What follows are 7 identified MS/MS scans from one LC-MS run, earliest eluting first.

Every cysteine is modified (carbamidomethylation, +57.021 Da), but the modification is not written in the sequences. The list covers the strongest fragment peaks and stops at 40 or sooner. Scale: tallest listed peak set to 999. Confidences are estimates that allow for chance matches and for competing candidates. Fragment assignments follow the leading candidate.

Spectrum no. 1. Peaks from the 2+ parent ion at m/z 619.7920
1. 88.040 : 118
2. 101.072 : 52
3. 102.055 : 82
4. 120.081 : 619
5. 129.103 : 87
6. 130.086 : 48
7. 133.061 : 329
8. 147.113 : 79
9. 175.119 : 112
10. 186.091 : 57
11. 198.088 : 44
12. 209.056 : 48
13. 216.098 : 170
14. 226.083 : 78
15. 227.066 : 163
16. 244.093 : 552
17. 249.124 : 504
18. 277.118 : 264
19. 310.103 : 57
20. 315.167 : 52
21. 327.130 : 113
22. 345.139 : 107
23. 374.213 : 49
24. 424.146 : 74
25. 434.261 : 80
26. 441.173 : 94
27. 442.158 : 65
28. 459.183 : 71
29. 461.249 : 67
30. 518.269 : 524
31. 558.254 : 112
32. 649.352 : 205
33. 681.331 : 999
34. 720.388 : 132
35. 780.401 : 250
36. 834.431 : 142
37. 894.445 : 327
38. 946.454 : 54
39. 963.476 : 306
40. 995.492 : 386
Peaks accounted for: a1 = 88.040, immonium Q = 101.072, y1 = 175.119, a2 = 216.098, b2-H2O = 226.083, b2-NH3 = 227.066, b2 = 244.093, int TNV = 315.167, b3-H2O = 327.130, b3 = 345.139, y3 = 374.213, b4-H2O = 441.173, b4-NH3 = 442.158, b4 = 459.183, y4 = 461.249, y5 = 518.269, b5 = 558.254, y6 = 681.331, y7 = 780.401, y8 = 894.445, y9 = 995.492
Assignment: DQTNVYGSAQR
Probability: 0.99
Bond coverage: 8 of 10

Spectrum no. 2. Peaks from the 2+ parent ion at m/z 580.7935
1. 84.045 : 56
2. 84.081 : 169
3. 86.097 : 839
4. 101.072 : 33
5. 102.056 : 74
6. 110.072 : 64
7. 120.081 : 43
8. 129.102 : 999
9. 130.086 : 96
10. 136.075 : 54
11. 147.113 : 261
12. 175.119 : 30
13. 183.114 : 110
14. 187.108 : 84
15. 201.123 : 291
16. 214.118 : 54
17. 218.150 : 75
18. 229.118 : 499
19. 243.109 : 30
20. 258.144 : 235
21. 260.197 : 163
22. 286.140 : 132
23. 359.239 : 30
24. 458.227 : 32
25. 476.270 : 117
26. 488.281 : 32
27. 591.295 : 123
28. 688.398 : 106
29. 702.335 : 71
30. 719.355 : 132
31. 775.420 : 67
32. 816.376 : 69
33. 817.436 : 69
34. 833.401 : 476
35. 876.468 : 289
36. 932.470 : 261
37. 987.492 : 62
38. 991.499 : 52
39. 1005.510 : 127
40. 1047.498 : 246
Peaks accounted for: immonium E-H2O = 84.045, immonium K-NH3 = 84.081, immonium L/I = 86.097, immonium Q = 101.072, immonium E = 102.056, y1-H2O = 129.102, y1-NH3 = 130.086, y1 = 147.113, a2 = 201.123, int VN = 214.118, b2 = 229.118, int NQ = 243.109, y2 = 260.197, y8-NH3++ = 458.227, y4 = 476.270, y5 = 591.295, y6-NH3 = 702.335, y6 = 719.355, y7-NH3 = 816.376, y7 = 833.401, y8 = 932.470, y9 = 1047.498
Assignment: LDVNQDSELK
Probability: 0.99
Bond coverage: 8 of 9
Further peaks fit a co-eluting peptide: GNSSESIEAIR/2 at m/z 581.79, with y1 = 175.119, y3 = 359.239, y4 = 488.281, y6 = 688.398, y7 = 817.436, y9 = 991.499

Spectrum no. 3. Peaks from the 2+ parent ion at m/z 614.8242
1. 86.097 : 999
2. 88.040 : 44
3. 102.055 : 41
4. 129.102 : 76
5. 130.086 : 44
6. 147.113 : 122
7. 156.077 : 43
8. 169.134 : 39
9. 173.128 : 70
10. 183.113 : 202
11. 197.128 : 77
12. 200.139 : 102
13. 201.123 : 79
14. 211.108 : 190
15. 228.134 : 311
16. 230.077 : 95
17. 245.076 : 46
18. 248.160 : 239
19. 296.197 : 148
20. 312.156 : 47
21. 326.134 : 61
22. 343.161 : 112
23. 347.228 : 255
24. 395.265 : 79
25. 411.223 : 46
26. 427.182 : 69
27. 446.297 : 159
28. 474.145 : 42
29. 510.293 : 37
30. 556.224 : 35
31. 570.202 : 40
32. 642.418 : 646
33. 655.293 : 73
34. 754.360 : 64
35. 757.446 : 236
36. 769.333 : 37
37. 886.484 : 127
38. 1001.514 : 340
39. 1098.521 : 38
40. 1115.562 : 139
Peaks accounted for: immonium L/I = 86.097, immonium D = 88.040, immonium E = 102.055, y1-H2O = 129.102, y1-NH3 = 130.086, y1 = 147.113, int PV-CO = 169.134, int VT-CO = 173.128, int VT-H2O = 183.113, int PV = 197.128, a2 = 200.139, int VT = 201.123, b2-NH3 = 211.108, b2 = 228.134, int ND = 230.077, int DE = 245.076, y2 = 248.160, int PVV = 296.197, int DPV = 312.156, b3-NH3 = 326.134, b3 = 343.161, y3 = 347.228, int PVVV = 395.265, int DPVV = 411.223, y4 = 446.297, int NDED = 474.145, b5-NH3 = 570.202, y6 = 642.418, y7 = 757.446, y8 = 886.484, y9 = 1001.514, y10-NH3 = 1098.521, y10 = 1115.562
Assignment: LNDEDPVVVTK
Probability: 0.99
Bond coverage: 9 of 10

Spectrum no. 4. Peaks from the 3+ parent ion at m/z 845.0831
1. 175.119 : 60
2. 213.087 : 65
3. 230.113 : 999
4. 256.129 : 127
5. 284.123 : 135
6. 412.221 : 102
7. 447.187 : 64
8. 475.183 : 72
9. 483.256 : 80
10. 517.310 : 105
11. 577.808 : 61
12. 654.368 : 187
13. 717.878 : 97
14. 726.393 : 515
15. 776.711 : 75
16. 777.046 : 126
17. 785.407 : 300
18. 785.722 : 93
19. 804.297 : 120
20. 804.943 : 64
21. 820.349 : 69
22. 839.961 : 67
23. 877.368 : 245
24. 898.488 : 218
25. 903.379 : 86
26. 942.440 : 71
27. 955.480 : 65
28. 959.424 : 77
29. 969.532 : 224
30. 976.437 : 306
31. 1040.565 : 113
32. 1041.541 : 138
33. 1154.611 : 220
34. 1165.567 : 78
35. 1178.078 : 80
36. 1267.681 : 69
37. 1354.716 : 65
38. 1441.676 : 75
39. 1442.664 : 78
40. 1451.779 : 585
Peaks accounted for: y1 = 175.119, int PSLN = 412.221, int PSLNA = 483.256, y4 = 517.310, y10++ = 577.808, y5 = 654.368, y13-NH3++ = 717.878, y13++ = 726.393, y6 = 785.407, y16++ = 839.961, y7 = 898.488, y8 = 969.532, y9 = 1040.565, y10 = 1154.611, y11 = 1267.681, y12 = 1354.716, y13 = 1451.779
Assignment: [+42.0106]-M[+15.9949]AEYTNSAGVPSLNAALMHTLQR
Probability: 0.90
Bond coverage: 12 of 22

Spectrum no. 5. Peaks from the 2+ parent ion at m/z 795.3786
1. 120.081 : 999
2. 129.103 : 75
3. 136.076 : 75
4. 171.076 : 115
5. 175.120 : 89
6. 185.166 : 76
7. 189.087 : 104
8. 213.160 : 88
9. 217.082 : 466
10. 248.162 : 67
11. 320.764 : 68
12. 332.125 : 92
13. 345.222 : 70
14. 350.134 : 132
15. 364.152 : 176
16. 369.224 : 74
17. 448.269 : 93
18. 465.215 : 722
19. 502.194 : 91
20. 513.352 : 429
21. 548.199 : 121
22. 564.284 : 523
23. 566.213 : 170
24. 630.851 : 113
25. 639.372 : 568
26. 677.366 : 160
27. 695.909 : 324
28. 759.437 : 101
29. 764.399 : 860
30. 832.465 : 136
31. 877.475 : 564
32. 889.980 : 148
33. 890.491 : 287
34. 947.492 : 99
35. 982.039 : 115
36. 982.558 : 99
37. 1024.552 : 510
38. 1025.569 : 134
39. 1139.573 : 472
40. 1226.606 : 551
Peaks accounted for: immonium F = 120.081, y1-H2O = 129.103, int IV-CO = 185.166, a2 = 189.087, int IV = 213.160, b2 = 217.082, y2 = 248.162, int DFS-H2O = 332.125, int DFS = 350.134, b3 = 364.152, y4 = 465.215, b5-H2O = 548.199, y5 = 564.284, b5 = 566.213, y6 = 677.366, y7 = 764.399, y8 = 877.475, y9 = 1024.552, y10 = 1139.573, y11 = 1226.606
Assignment: TDFSDFLSIVGCTK
Probability: 0.99
Bond coverage: 10 of 13

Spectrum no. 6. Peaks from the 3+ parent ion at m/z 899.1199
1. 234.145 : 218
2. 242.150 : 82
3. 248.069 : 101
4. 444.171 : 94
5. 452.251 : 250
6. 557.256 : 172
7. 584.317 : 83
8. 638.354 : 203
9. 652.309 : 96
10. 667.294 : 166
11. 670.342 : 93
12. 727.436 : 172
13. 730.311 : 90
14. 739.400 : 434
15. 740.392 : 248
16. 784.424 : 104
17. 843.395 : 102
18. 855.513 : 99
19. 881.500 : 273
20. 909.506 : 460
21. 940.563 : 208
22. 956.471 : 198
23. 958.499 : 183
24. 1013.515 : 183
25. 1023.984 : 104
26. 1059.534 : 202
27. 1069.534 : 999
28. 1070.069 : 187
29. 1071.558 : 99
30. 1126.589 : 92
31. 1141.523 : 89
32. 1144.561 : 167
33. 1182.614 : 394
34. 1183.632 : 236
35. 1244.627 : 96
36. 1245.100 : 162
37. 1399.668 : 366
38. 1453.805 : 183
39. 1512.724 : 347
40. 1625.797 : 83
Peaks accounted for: y2 = 234.145, b4 = 444.171, y4 = 452.251, b5 = 557.256, y6 = 638.354, b6 = 670.342, y7 = 739.400, y9 = 909.506, y17++ = 956.471, y10 = 1069.534, y11 = 1182.614, b12 = 1399.668, b13 = 1512.724, b14 = 1625.797
Assignment: ADQELLLYSHDNIICGITSVAFSK isolated at M+1
Probability: 0.90
Bond coverage: 12 of 23

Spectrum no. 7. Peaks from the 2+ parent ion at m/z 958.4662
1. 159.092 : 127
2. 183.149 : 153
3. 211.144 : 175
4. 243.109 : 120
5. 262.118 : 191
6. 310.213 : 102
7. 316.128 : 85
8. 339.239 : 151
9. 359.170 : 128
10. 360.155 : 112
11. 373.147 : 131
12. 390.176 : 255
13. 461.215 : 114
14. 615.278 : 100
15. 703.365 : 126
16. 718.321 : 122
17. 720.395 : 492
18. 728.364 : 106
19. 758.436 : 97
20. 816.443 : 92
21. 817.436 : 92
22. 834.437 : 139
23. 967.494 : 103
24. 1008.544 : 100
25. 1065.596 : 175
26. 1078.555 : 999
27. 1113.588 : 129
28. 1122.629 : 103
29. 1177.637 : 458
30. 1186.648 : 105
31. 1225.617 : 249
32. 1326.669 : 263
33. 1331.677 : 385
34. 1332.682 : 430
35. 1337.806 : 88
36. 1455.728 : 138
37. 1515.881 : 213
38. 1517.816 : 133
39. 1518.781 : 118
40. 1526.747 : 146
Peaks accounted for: int NQ = 243.109, b2 = 262.118, int PFN = 359.170, int PFD = 360.155, b3-NH3 = 373.147, b3 = 390.176, b4 = 461.215, y6-NH3 = 703.365, int PFNPFD = 718.321, y6 = 720.395, y12++ = 728.364, y7 = 834.437, y9 = 1078.555, y10 = 1225.617, y11 = 1326.669, y12 = 1455.728, y13 = 1526.747
Assignment: FNQAETFPFNPFDLTK
Probability: 0.99
Bond coverage: 8 of 15

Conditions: Source organism: Homo sapiens. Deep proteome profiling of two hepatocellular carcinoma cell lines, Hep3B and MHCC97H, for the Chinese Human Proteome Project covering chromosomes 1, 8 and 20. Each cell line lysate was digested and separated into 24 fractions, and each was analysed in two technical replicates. The sample: run type: fraction series; strain: Hep3B; material: cells; health: hepatocellular carcinoma; method: Q Exactive, data-dependent LC-MS/MS; fraction: fraction 16. Fragmentation = HCD.